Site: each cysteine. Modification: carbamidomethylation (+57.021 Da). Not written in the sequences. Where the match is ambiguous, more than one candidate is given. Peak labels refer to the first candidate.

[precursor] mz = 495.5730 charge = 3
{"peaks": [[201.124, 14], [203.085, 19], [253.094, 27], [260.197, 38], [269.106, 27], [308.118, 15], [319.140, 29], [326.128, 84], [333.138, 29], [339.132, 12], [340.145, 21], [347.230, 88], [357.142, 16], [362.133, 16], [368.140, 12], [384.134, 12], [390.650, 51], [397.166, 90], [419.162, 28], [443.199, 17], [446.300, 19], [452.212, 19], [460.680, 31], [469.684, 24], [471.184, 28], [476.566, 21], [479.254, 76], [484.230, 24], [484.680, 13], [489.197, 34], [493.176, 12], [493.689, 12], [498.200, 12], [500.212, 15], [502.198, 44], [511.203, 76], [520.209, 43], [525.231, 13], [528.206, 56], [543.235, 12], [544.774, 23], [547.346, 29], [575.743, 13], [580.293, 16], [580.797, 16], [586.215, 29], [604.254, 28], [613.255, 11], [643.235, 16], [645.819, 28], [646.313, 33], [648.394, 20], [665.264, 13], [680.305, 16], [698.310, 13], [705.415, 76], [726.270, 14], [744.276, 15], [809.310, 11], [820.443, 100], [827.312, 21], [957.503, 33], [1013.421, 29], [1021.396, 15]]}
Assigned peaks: [(260.197, "y2 +LK"), (347.230, "y3 +S"), (446.300, "y4 +V"), (547.346, "y5 +T"), (648.394, "y6 +T"), (705.415, "y7 +G"), (820.443, "y8 +D"), (957.503, "y9 +H"), (479.254, "y9²⁺"), (544.774, "y10²⁺ +M"), (580.293, "y11²⁺ +A"), (645.819, "y12²⁺ +M"), (476.566, "y13³⁺ +H"), (326.128, "b3 +GHM"), (397.166, "b4 +A"), (528.206, "b5 +M"), (665.264, "b6 +H"), (333.138, "b6²⁺"), (390.650, "b7²⁺ +D"), (419.162, "b8²⁺ +G"), (469.684, "b9²⁺ +T"), (520.209, "b10²⁺ +T"), (613.255, "b12²⁺ +VS"), (308.118, "b3-H2O"), (460.680, "b9-H2O²⁺"), (1021.396, "b10-H2O"), (511.203, "b10-H2O²⁺"), (604.254, "b12-H2O²⁺"), (500.212, "a5"), (201.124, "int(TV)"), (203.085, "int(MA)"), (253.094, "int(HD)"), (269.106, "int(HM)"), (340.145, "int(HMA)"), (384.134, "int(MHD)"), (471.184, "int(HMAM)"), (580.797, "y11²⁺ iso1")]
ID: GHMAMHDGTTVSLK - 99%
Theoretical neutral mass: 1483.6912 Da
Matched intensity: 73%
Bond coverage: 12 of 13
Protein's organism: Galleria mellonella

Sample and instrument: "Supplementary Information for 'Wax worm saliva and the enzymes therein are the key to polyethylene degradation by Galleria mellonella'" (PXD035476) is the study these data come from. Species of origin: Galleria mellonella. Sample details: material: saliva; time: larva; medium: beeswax. The protease here was trypsin. The instrument was Q Exactive HF.